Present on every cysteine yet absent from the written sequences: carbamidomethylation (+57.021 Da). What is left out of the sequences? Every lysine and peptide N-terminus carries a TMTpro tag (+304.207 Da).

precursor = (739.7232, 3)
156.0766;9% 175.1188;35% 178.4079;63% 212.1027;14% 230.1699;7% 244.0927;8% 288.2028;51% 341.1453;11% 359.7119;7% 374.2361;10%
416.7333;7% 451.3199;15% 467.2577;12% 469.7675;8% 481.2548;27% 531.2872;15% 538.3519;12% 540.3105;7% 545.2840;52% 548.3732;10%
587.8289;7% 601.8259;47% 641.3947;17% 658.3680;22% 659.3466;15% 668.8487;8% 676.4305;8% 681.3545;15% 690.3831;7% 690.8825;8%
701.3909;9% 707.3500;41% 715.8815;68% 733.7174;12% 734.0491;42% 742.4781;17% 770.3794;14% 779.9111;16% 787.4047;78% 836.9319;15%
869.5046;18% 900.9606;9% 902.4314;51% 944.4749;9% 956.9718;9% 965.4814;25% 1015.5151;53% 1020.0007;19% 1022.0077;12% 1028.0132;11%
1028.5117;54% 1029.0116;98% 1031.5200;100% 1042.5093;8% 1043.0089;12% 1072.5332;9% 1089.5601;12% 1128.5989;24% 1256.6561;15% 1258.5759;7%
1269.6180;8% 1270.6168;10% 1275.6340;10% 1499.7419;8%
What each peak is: 175.1188 is y1 +R, 288.2028 is y2 +I, 659.3466 is y5 +NQE, 787.4047 is y6 +Q, 902.4314 is y7 +D, 1015.5151 is y8 +L, 1128.5989 is y9 +L, 1256.6561 is y10 +Q, 1499.7419 is y12 +NE, 359.7119 is b3²⁺ +RQE, 416.7333 is b4²⁺ +N, 481.2548 is b5²⁺ +E, 1089.5601 is b6 +Q, 545.2840 is b6²⁺, 601.8259 is b7²⁺ +L, 658.3680 is b8²⁺ +L, 715.8815 is b9²⁺ +D, 779.9111 is b10²⁺ +Q, 836.9319 is b11²⁺ +N, 900.9606 is b12²⁺ +Q, 965.4814 is b13²⁺ +E, 770.3794 is y6-NH3, 701.3909 is b3-NH3, 944.4749 is b5-NH3, 1072.5332 is b6-NH3, 956.9718 is b13-NH3²⁺, 733.7174 is parent-H2O³⁺, 734.0491 is parent-NH3³⁺, 244.0927 is int. EN
Plausible peptides:
- RQENEQLLDQNQEIR - very strong
Modified residues: only the fixed ones
Monoisotopic mass: 2216.1470 Da
Precursor error: +0.3 ppm
Bonds covered: 12 of 14
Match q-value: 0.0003
Protein: Keratinocyte-associated protein 3 (KRTCAP3, Q53RY4)
Organism: Homo sapiens
Neutral mass: 2216.148 Da
Order not shown by the fragments: R1-E3

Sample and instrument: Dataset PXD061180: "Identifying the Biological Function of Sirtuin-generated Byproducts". Sample species: Homo sapiens. The sample: strain: HCT116; material: cell lysate; extract: soluble fraction after 48-58 °C heat gradient; multiplexed treatments: water control, O-acetyl-ADP-ribose, ADP-ribose, nicotinamide, NAD, AMP (1 mM each). Protease: trypsin. MS/MS on Orbitrap Fusion Lumos, fragmentation by HCD.